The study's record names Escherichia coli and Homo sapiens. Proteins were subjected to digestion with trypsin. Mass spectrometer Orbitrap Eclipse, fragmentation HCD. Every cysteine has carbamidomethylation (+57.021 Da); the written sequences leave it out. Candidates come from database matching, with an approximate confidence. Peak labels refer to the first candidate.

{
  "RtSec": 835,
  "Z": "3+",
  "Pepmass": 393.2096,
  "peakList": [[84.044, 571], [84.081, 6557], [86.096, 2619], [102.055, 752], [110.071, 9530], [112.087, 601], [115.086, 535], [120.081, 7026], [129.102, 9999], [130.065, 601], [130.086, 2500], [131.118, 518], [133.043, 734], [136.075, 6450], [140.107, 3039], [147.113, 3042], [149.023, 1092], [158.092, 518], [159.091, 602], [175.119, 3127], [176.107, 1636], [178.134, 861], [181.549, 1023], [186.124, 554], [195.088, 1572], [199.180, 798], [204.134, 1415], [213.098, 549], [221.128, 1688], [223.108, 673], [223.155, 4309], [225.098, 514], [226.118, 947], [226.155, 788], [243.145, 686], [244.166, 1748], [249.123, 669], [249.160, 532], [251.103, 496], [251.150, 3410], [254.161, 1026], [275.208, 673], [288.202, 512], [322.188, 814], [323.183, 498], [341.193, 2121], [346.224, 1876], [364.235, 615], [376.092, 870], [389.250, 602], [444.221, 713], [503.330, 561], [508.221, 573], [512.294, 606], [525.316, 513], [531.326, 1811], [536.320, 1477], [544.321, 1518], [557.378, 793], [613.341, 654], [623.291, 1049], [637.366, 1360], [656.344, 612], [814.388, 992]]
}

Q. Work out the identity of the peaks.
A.
147.113,y1
204.134,y2
341.193,y3
525.316,y4
814.388,y6
251.150,b2
364.235,b3
129.102,y1-H2O
130.086,y1-NH3
186.124,y2-H2O
323.183,y3-H2O
346.224,b3-H2O
223.155,a2
84.044,imm E-H2O
84.081,imm K-NH3
86.096,imm L/I
102.055,imm E
110.071,imm H
133.043,imm C(cam)

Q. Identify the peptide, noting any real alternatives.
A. HILCEK[Propionyl]HGK - 0.90

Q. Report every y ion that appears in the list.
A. y1, y2, y3, y4 and y6.

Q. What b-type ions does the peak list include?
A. b2 and b3.

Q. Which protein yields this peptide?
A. Peptidyl-prolyl cis-trans isomerase NIMA-interacting 4 (PIN4, Q9Y237, Homo sapiens), residues 42 to 50.